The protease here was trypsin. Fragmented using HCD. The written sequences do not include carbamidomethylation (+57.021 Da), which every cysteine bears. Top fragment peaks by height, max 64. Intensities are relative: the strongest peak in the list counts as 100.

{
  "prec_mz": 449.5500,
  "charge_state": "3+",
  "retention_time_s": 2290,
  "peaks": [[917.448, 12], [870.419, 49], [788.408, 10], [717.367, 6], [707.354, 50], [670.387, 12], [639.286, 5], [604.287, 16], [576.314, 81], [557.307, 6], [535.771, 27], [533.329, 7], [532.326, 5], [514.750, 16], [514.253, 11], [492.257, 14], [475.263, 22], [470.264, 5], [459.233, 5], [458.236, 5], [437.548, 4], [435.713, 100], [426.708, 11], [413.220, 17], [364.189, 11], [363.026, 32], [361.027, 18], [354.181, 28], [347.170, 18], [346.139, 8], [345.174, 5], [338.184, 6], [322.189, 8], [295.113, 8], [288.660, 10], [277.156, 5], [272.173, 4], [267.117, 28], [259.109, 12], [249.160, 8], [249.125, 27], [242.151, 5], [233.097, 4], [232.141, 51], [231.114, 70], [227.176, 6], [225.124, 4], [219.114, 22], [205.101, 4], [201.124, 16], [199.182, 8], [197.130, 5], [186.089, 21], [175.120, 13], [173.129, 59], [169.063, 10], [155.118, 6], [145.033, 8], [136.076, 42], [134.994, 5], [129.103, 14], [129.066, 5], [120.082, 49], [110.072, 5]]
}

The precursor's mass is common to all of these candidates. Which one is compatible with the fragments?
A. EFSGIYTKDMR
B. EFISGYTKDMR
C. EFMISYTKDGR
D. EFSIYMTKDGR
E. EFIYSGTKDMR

D, i.e. EFSIYMTKDGR. b and y ions with a match: 3 for A, 4 for B, 7 for C, 12 for D and 4 for E.

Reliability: 0.90
Peak labels: Imm-F = 120.082, Imm-Y = 136.076, int SI-CO = 173.129, y1 = 175.120, int SI = 201.124, int MT-CO = 205.101, y2 = 232.141, int MT = 233.097, a2 = 249.125, int IY-CO = 249.160, b2-H2O = 259.109, int YM-CO = 267.117, int IY = 277.156, y5++ = 288.660, int YM = 295.113, y6-H2O++ = 345.174, b3-H2O = 346.139, y3 = 347.170, y6++ = 354.181, int SIY = 364.189, y7-H2O++ = 426.708, y7++ = 435.713, y4-NH3 = 458.236, y4 = 475.263, y8++ = 492.257, y9++ = 535.771, y5 = 576.314, y6 = 707.354, y7 = 870.419